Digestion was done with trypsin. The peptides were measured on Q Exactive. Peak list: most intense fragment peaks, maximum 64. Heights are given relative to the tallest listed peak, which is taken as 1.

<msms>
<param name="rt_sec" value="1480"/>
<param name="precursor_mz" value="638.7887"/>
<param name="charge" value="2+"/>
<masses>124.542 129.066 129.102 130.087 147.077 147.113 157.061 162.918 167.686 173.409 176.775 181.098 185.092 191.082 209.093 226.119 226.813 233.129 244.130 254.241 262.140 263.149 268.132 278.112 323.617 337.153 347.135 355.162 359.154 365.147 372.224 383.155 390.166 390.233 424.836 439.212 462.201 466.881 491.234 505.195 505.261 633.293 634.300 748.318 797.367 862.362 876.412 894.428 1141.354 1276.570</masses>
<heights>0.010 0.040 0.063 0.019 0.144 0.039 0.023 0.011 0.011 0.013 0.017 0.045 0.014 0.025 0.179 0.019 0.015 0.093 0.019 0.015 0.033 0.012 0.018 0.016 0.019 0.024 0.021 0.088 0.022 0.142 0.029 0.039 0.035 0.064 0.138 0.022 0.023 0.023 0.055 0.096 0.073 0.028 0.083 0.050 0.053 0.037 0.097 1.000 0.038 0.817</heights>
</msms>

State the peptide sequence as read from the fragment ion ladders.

The precursor has m/z 638.7887 and charge 2+, which gives a neutral mass of 1275.563 Da.

y ladder, starting at 19.018 for water plus a proton, read from the C-terminus:
y1 147.113: +128.095 = K
y2 262.140: +115.027 = D
y3 390.233: +128.093 = K
y4 505.261: +115.028 = D
y5 634.300: +129.039 = E
y6 797.367: +163.067 = Y
y7 894.428: +97.061 = P
Going from the last y ion to the whole peptide (MH+): 382.14 = a gap of unknown composition

Take a proton (1.007) as the start and read the b series from the N-terminus:
b2 209.093: +208.086 = perhaps A + H (order unknown)
b4 383.155: +174.062 = a gap consistent with S + S

That gives (208.086 Da)(174.062 Da)PYEDKDK; these steps do not settle the rest.

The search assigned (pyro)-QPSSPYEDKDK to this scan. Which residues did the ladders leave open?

(pyro)-QP accounts for the 208.086 gap (calc. 208.085).
SS accounts for the 174.062 gap (calc. 174.064).
Peptide mass: 1275.562 Da (calculated).

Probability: 99%
Interpreted peaks:
ion	m/z
y1	147.113
y2	262.140
y3	390.233
y4	505.261
y5	634.300
y6	797.367
y7	894.428
y8(2+)	491.234
b2	209.093
b4	383.155
y1-18	129.102
y1-17	130.087
y2-18	244.130
y3-18	372.224
y7-18	876.412
b2-18	191.082
b3-18	278.112
b4-18	365.147
b5-18	462.201
a2	181.098
a3	268.132
a4	355.162
p	1276.570
internal PS	185.092
internal DKD	359.154
internal PYE	390.166
internal PYED	505.195
internal PYEDKD	748.318